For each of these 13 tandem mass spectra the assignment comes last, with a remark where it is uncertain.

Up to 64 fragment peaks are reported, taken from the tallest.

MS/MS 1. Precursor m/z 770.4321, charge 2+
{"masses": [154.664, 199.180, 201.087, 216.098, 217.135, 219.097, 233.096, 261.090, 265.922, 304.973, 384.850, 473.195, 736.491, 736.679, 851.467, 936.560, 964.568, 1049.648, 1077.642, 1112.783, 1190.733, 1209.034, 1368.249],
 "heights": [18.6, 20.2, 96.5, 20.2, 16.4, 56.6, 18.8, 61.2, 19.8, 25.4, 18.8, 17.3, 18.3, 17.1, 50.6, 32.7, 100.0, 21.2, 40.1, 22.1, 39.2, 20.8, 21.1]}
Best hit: R[Methyl]LLNDPQLILMEA (20%) or RLLND[Methyl]PQLILMEA (15%)
Interpreted peaks, assuming the first:
ion	m/z
y2+	219.097
b7+	851.467
b8+	964.568
b9+	1077.642
b10+	1190.733
y2-H2O+	201.087
a8+	936.560
a9+	1049.648
internal-ME-CO	233.096
internal-ME	261.090

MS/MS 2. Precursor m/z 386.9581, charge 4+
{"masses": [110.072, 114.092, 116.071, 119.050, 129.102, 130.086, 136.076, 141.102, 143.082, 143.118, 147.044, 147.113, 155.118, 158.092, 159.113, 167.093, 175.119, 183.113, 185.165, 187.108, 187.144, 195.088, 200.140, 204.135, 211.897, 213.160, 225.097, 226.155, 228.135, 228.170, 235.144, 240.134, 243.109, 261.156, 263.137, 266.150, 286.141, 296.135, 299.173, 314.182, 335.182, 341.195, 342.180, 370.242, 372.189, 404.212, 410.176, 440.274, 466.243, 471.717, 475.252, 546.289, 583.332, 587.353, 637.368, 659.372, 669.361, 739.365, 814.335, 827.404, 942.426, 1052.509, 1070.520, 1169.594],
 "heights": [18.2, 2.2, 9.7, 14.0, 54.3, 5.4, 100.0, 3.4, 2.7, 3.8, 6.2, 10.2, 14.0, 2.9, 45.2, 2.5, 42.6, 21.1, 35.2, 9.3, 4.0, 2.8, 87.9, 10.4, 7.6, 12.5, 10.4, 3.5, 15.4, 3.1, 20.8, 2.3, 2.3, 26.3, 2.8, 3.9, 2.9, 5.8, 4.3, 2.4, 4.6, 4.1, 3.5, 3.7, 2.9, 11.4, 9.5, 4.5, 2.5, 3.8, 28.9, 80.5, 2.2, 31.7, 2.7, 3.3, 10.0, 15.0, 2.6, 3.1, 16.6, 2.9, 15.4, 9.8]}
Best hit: YVIVKDDEE[Methyl]HRK (65%)
Interpreted peaks:
ion	m/z
y1+	147.113
y3+	440.274
y4+	583.332
y6+	827.404
y7+	942.426
y7++	471.717
y8+	1070.520
y9+	1169.594
b2+	263.137
y1-H2O+	129.102
y1-NH3+	130.086
y8-H2O+	1052.509
a2+	235.144
H immonium	110.072
Y immonium	136.076

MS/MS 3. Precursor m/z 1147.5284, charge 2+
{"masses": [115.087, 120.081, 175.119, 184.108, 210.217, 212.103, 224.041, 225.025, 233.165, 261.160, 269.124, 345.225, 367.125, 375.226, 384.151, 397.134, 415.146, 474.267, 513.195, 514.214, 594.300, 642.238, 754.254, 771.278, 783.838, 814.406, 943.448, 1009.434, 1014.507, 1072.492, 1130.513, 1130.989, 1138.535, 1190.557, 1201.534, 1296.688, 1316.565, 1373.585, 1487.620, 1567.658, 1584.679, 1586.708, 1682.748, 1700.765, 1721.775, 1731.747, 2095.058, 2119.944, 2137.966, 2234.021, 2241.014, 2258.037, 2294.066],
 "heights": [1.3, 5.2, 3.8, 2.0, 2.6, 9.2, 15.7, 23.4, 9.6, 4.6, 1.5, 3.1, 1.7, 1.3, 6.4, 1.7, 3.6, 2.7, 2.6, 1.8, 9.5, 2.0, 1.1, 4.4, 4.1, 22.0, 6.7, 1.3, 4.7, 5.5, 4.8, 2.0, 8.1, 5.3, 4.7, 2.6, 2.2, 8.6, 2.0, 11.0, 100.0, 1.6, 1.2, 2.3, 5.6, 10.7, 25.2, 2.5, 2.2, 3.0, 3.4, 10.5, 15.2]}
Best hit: RYGFIYVDRDNEGN[Deamidated]GTFNR (75%) or RYGFIYVDRDN[Deamidated]EGNGTFNR (5%)
Interpreted peaks, assuming the first:
ion	m/z
y1+	175.119
y5+	594.300
y9+	1009.434
y18+	2137.966
b8+	1014.507
b14+	1700.765
b18+	2119.944
b14-H2O+	1682.748
prec-H2O++	1138.535
prec+	2294.066
F immonium	120.081

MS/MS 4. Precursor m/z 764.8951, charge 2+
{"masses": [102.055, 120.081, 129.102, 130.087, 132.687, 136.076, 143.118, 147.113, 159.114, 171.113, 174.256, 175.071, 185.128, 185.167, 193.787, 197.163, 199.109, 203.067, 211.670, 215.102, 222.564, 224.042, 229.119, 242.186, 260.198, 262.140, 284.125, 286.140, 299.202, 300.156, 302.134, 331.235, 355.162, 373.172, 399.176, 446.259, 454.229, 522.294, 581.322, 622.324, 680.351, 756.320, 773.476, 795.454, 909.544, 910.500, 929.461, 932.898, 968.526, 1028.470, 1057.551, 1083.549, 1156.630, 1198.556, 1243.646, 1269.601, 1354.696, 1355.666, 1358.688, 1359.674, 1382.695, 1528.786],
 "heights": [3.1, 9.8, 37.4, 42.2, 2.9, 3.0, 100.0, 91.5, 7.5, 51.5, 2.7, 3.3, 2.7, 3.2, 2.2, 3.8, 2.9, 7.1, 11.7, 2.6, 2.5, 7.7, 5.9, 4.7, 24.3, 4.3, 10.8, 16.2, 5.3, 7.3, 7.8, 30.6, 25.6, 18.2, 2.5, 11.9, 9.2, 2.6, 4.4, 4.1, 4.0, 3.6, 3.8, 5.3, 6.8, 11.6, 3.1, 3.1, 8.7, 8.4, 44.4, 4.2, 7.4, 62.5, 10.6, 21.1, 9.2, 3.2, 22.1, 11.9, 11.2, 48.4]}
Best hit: AVDSVFDTILDALK and a sodium ion in place of a proton (+21.982 Da), position not fixed by the fragments (90%)
Interpreted peaks:
ion	m/z
y1+	147.113
y2+	260.198
y3+	331.235
y4+	446.259
y7+	773.476
y8+	910.500
y9+	1057.551
y10+	1156.630
y11+	1243.646
y11++	622.324
y12+	1358.688
b2+	171.113
b3+	286.140
b4+	373.172
b7+	756.320
b10+	1083.549
b11+	1198.556
b12+	1269.601
b13+	1382.695
y1-H2O+	129.102
y1-NH3+	130.087
y2-H2O+	242.186
b4-H2O+	355.162
b5-H2O+	454.229
a2+	143.118
a13+	1354.696
prec+	1528.786
internal-DS-CO	175.071
internal-AL	185.128
internal-DS	203.067
internal-VD	215.102
internal-LD	229.119
internal-VDS-H2O	284.125
internal-LDA	300.156
internal-VDS	302.134
F immonium	120.081

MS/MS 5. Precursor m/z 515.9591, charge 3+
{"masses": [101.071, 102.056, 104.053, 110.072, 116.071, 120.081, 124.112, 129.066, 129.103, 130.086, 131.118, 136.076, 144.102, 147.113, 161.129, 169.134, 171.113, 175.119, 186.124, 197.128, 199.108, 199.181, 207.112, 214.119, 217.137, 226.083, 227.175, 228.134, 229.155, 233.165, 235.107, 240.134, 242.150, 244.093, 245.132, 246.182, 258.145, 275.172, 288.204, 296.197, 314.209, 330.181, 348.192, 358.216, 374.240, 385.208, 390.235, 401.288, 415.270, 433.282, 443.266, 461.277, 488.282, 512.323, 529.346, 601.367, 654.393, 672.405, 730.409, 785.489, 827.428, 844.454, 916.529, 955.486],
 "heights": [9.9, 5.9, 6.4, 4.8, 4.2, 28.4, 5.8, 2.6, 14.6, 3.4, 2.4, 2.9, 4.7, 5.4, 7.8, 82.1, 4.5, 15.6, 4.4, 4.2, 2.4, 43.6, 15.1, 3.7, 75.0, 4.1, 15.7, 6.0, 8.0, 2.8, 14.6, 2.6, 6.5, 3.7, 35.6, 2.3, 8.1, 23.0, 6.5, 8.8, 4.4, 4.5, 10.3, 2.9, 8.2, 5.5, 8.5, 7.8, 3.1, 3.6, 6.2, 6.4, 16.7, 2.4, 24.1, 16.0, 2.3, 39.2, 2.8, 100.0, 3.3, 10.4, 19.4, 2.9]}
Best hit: not identified

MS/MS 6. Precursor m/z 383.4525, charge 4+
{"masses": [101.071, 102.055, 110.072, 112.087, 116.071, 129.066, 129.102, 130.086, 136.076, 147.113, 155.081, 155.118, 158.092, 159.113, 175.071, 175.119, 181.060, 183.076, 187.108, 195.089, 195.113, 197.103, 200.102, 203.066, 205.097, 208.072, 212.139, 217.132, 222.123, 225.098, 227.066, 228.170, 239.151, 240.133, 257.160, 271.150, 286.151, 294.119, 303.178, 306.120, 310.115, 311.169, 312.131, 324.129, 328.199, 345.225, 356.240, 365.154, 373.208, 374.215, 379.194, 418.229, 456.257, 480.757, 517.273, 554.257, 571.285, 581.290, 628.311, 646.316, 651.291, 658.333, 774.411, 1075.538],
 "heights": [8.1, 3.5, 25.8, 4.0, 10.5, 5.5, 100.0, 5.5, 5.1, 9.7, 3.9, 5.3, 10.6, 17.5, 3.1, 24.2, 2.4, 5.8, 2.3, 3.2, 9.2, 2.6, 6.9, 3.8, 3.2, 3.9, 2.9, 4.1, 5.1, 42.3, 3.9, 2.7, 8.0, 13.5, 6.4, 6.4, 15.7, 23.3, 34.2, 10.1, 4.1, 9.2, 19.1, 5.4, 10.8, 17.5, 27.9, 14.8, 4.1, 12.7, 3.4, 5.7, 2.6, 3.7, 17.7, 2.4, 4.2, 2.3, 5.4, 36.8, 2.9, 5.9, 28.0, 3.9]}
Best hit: KQAQDSVKEE[Methyl]AQR (90%)
Modified residues: methylation on E10
Monoisotopic mass: 1529.7798 Da
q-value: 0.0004
Interpreted peaks:
ion	m/z
y1+	175.119
y2+	303.178
y3+	374.215
y4+	517.273
y5+	646.316
y6+	774.411
y8++	480.757
y9+	1075.538
b2+	257.160
b3+	328.199
b4+	456.257
b5+	571.285
b7++	379.194
y1-NH3+	158.092
y2-NH3+	286.151
y5-H2O+	628.311
b2-H2O+	239.151
b2-NH3+	240.133
b3-NH3+	311.169
b5-NH3+	554.257
Q immonium	101.071
E immonium	102.055
R-NH3 immonium	112.087

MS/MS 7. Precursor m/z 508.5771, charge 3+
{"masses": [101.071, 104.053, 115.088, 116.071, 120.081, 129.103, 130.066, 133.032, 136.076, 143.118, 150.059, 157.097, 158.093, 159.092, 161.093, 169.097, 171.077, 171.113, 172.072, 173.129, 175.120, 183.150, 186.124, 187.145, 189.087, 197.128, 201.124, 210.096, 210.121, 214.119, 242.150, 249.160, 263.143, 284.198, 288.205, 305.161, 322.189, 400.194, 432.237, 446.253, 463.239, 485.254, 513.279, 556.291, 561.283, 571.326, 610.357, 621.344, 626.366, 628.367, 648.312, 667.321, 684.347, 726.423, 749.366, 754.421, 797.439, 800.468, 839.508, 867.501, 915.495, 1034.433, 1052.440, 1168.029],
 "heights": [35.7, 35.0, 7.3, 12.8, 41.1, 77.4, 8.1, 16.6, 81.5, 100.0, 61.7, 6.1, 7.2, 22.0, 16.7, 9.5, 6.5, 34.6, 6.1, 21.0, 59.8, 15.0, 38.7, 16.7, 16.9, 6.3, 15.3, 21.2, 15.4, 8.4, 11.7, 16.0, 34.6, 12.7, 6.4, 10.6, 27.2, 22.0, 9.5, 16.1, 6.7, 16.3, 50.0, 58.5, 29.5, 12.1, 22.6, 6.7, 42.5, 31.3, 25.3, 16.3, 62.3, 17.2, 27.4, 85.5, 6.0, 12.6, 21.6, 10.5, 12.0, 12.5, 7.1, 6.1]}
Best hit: unknown

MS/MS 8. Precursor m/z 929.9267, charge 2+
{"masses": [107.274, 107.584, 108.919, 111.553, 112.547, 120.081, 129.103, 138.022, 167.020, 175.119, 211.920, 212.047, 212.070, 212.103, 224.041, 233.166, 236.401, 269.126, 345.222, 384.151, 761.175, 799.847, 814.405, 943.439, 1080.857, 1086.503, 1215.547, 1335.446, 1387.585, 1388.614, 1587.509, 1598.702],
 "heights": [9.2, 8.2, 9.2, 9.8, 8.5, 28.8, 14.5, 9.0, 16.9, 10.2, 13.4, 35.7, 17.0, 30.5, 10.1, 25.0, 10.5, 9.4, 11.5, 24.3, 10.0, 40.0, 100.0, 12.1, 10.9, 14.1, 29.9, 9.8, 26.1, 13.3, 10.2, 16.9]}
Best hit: IFPNGDEE[Methyl]EPNEEGLR (85%)
Modified residues: methylation on E8
Monoisotopic mass: 1857.8381 Da
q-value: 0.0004
Interpreted peaks:
ion	m/z
y1+	175.119
y3+	345.222
y7+	814.405
y8+	943.439
y9+	1086.503
y10+	1215.547
y12+	1387.585
y14+	1598.702
y14++	799.847
a2+	233.166
internal-PN	212.103
internal-PNGD	384.151
F immonium	120.081

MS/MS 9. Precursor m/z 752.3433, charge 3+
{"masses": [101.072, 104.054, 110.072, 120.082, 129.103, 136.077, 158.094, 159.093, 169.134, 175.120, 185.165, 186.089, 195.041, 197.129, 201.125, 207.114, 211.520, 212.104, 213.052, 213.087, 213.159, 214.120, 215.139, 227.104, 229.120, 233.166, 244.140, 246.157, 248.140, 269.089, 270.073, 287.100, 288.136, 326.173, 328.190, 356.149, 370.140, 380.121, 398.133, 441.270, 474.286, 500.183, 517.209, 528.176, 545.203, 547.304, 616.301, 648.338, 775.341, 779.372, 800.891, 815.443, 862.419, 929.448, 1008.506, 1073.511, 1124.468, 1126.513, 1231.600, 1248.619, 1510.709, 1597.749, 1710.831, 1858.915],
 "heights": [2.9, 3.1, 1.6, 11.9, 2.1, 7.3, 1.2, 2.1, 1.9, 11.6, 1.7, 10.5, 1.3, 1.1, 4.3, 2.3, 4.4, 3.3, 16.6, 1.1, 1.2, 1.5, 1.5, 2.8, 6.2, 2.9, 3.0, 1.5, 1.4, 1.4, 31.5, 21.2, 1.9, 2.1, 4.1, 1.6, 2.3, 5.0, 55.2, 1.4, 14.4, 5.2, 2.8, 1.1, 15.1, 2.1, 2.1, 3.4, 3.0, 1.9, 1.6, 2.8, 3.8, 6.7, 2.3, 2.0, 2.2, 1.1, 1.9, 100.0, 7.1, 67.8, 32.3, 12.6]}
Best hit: DN[Ammonia-loss]GQFISFDPNYREDLWR (65%) or DNGQ[Ammonia-loss]FISFDPNYREDLWR (5%)
Interpreted peaks, assuming the first:
ion	m/z
y1+	175.120
y3+	474.286
y9+	1248.619
y11+	1510.709
y12+	1597.749
y13+	1710.831
y14++	929.448
b2+	213.052
b3+	270.073
b4+	398.133
b5+	545.203
y1-NH3+	158.094
y9-NH3+	1231.600
y9-NH3++	616.301
b2-H2O+	195.041
b4-H2O+	380.121
b5-NH3+	528.176
a4+	370.140
a5+	517.209
internal-GQ	186.089
internal-IS	201.125
internal-PN	212.104
internal-DP	213.087
internal-DL	229.120
internal-PNYRED	775.341
Q immonium	101.072
F immonium	120.082
Y immonium	136.077
W immonium	159.093

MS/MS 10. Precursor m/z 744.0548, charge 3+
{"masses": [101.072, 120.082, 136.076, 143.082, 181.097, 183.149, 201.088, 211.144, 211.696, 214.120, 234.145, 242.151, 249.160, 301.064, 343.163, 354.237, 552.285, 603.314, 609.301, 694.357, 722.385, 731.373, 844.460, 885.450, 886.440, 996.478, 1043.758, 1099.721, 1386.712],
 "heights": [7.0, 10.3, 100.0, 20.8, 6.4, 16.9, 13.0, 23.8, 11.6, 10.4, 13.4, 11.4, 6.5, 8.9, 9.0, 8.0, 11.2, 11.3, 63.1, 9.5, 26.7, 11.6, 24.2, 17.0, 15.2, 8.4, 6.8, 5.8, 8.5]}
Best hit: not identified

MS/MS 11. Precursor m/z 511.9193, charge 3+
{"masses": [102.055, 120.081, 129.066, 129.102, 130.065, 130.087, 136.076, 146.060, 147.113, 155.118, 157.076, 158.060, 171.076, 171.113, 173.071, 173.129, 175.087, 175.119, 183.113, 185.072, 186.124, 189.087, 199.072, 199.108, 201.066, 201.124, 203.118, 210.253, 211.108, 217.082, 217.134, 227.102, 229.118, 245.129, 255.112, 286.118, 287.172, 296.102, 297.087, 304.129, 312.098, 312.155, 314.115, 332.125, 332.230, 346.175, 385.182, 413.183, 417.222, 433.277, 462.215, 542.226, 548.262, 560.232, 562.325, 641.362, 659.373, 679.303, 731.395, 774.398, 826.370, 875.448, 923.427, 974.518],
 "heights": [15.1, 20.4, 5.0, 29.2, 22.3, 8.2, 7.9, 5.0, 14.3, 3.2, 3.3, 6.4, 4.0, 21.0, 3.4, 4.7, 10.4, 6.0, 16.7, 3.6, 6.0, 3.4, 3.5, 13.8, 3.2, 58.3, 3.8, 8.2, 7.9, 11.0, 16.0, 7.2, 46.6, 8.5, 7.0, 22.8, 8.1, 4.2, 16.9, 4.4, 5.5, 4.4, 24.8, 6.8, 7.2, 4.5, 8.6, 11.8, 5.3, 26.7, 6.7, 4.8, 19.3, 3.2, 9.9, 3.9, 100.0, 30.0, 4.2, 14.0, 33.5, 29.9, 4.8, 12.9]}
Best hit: EW[Oxidation]VEVTDPETGKK (75%)
Interpreted peaks:
ion	m/z
y1+	147.113
y3+	332.230
y4+	433.277
y5+	562.325
y6+	659.373
y7+	774.398
y8+	875.448
y9+	974.518
b2+	332.125
b4+	560.232
y1-H2O+	129.102
y1-NH3+	130.087
y6-H2O+	641.362
b2-H2O+	314.115
b3-H2O+	413.183
b4-H2O+	542.226
a1+	102.055
a2+	304.129
internal-TGK	287.172

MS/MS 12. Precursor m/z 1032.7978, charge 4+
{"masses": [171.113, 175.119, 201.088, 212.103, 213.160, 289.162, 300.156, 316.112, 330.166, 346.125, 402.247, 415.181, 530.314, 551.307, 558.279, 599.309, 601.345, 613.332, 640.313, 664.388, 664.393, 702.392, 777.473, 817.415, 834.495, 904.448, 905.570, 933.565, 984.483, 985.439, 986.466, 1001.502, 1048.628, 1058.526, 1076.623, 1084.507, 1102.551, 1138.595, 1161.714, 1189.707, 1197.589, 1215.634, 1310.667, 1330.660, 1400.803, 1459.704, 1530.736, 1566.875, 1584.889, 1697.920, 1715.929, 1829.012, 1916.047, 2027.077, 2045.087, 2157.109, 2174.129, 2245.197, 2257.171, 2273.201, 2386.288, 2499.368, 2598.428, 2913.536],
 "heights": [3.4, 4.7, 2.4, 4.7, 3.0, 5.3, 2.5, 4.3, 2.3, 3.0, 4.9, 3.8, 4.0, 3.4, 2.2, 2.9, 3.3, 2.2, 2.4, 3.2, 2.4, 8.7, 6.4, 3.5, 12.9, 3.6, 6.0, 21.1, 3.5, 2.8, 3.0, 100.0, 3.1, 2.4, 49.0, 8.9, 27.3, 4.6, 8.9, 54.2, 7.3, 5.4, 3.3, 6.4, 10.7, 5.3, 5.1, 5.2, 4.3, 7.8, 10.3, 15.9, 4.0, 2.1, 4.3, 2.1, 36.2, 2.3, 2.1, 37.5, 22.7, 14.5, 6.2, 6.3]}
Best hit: RVTGHLLGVE[Methyl]IPNPSMISEEVIIVAEDLTPSDTAQLNR (90%)
Modified residues: methylation on E10
Monoisotopic mass: 4127.1573 Da
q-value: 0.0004
Interpreted peaks:
ion	m/z
y1+	175.119
y2+	289.162
y3+	402.247
y5+	601.345
y6+	702.392
y7+	817.415
y8+	904.448
y9+	1001.502
y10+	1102.551
y11+	1215.634
y12+	1330.660
y13+	1459.704
y14+	1530.736
b5+	551.307
b6+	664.388
b7+	777.473
b8+	834.495
b9+	933.565
b10+	1076.623
b11+	1189.707
b13+	1400.803
b15+	1584.889
b16+	1715.929
b17+	1829.012
b18+	1916.047
b19+	2045.087
b20+	2174.129
b21+	2273.201
b22+	2386.288
b23+	2499.368
b24+	2598.428
b27+	2913.536
y9-NH3+	984.483
b15-H2O+	1566.875
b16-H2O+	1697.920
b19-H2O+	2027.077
b20-NH3+	2157.109
a9+	905.570
a10+	1048.628
a11+	1161.714
a21+	2245.197
internal-LG	171.113
internal-AE	201.088
internal-PN	212.103
internal-VI	213.160
internal-GVE[Methyl]	300.156
internal-AED	316.112
internal-ISE	330.166
internal-SEE	346.125
internal-VAED	415.181
internal-PNPSMI	640.313

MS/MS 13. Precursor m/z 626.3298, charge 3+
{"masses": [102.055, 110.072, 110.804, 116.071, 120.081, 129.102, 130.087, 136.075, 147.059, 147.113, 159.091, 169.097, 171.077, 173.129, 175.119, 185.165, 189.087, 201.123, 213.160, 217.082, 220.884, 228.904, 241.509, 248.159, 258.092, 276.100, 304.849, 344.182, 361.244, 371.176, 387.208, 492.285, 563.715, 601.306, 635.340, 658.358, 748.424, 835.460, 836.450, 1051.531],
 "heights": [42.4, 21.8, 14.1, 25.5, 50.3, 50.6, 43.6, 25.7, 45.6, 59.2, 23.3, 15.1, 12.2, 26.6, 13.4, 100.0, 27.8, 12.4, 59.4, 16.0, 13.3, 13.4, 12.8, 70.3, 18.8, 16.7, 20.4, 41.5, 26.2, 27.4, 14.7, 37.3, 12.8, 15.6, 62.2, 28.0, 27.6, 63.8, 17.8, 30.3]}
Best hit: IVC[+71.0371]TIGPASESIE[+14.0157]MLTK (40%)
Interpreted peaks:
ion	m/z
y1+	147.113
y2+	248.159
y3+	361.244
y4+	492.285
y5+	635.340
y6+	748.424
y7+	835.460
y9+	1051.531
b2+	213.160
b3+	387.208
b6+	658.358
y1-H2O+	129.102
y1-NH3+	130.087
y2-NH3++	116.071
y11-H2O++	601.306
a2+	185.165
internal-PA	169.097
internal-SI-CO	173.129
internal-SE-CO	189.087
internal-SI	201.123
internal-SE	217.082
internal-C[+71.0371]T-H2O	258.092
internal-C[+71.0371]T	276.100
internal-SIE[+14.0157]	344.182
E immonium	102.055

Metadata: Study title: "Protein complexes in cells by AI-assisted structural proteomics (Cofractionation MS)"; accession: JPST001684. The biological material was derived from Bacillus subtilis subsp. subtilis str. 168. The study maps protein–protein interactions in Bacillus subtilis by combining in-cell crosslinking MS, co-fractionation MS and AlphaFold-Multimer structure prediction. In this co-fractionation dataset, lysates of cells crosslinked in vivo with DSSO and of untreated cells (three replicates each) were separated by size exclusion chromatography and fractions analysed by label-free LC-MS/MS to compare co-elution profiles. Protein cleavage by trypsin. The mass spectrometer used for acquisition was Q Exactive.